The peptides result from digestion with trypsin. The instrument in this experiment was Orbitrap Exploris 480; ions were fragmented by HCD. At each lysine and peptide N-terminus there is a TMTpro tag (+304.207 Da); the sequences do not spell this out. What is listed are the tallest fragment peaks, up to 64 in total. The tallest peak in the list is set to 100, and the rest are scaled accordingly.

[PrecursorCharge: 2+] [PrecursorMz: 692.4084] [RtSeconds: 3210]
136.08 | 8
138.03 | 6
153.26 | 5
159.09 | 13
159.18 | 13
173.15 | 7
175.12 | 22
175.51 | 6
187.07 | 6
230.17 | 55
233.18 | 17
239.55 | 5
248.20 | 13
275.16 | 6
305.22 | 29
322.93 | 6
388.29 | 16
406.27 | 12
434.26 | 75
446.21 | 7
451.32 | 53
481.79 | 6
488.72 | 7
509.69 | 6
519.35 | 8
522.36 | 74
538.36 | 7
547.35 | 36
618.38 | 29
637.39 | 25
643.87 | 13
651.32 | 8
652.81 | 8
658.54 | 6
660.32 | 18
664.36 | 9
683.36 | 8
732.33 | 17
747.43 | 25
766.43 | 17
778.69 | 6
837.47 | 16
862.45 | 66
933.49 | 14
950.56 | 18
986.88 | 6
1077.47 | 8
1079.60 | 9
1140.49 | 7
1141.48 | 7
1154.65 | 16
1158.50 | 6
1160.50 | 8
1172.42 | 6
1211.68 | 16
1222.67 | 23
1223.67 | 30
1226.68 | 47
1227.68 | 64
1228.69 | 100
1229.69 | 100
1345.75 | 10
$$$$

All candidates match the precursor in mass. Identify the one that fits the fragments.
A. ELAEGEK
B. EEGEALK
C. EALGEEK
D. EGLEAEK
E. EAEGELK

A
The number of matched b and y ions is 10 for A, 4 for B, 6 for C, 4 for D and 4 for E.

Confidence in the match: 95%
Peaks accounted for:
451.32  y1 +K
637.39  y3 +GE
766.43  y4 +E
837.47  y5 +A
950.56  y6 +L
434.26  b1 +E
547.35  b2 +L
618.38  b3 +A
747.43  b4 +E
933.49  b6 +GE
406.27  a1
519.35  a2
305.22  tag ion